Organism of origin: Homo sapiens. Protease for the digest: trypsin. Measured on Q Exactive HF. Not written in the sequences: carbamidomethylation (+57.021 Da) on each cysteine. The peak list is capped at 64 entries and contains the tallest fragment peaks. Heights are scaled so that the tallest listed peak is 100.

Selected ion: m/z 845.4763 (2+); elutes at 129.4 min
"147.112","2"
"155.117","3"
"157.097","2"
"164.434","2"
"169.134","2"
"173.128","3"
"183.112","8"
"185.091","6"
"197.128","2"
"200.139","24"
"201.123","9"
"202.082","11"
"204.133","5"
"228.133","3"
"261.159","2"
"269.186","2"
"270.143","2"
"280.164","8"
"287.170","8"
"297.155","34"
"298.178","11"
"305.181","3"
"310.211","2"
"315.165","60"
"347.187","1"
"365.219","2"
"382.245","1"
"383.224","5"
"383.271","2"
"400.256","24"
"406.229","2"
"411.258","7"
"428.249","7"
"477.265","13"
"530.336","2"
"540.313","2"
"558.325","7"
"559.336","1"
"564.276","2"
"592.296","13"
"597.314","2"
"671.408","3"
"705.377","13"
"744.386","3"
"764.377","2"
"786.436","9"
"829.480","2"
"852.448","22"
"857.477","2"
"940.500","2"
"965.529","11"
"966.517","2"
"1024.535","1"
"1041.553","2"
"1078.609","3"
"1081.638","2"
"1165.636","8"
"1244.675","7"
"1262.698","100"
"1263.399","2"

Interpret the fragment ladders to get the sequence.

The 2+ precursor at m/z 845.4763 corresponds to a neutral mass of 1688.938 Da.

y series, C-terminal end first, starting from the mass of water plus a proton (19.018):
y1 147.112: +128.094 = K
y2 204.133: +57.021 = G
y3 305.181: +101.048 = T
y4 406.229: +101.048 = T
y5 477.265: +71.036 = A
y6 592.296: +115.031 = D
y7 705.377: +113.081 = L/I
y8 852.448: +147.071 = F
y9 965.529: +113.081 = L/I
y10 1078.609: +113.080 = L/I
y11 1165.636: +87.027 = S
y12 1262.698: +97.062 = P
Last y ion to MH+: 427.25 = a gap (residues unknown)

b series | from N-terminus | start H+ (1.007):
b2 201.123: +200.116 = a gap that fits L/I + S, or T + V (order open)
b3 315.165: +114.042 = N
b4 428.249: +113.084 = L/I

Result: <gap 200.116>NLPSLLFLDATTGK, incomplete where a mass is shown. Any L could be I.

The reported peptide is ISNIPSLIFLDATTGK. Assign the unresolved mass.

200.116 Da is IS, whose residues add up to 200.116.
Calculated mass 1688.935 Da; observed 1688.938 Da.

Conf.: near certain, 99%
Interpreted peaks:
y1: 147.11
y2: 204.13
y3: 305.18
y4: 406.23
y5: 477.27
y6: 592.30
y7: 705.38
y8: 852.45
y9: 965.53
y10: 1078.61
y11: 1165.64
y12: 1262.70
b2: 201.12
b3: 315.17
b4: 428.25
y12-H2O: 1244.68
b2-H2O: 183.11
b3-H2O: 297.16
b10-NH3: 1081.64
a2: 173.13
a3: 287.17
a4: 400.26
internal PS-CO: 157.10
internal PS: 185.09
internal NI-CO: 200.14
internal SN: 202.08
internal NI: 228.13
internal IF: 261.16
internal IPS-H2O: 280.16
internal IPS: 298.18
internal IPSL: 411.26
internal PSLIF: 558.33
internal PSLIFL: 671.41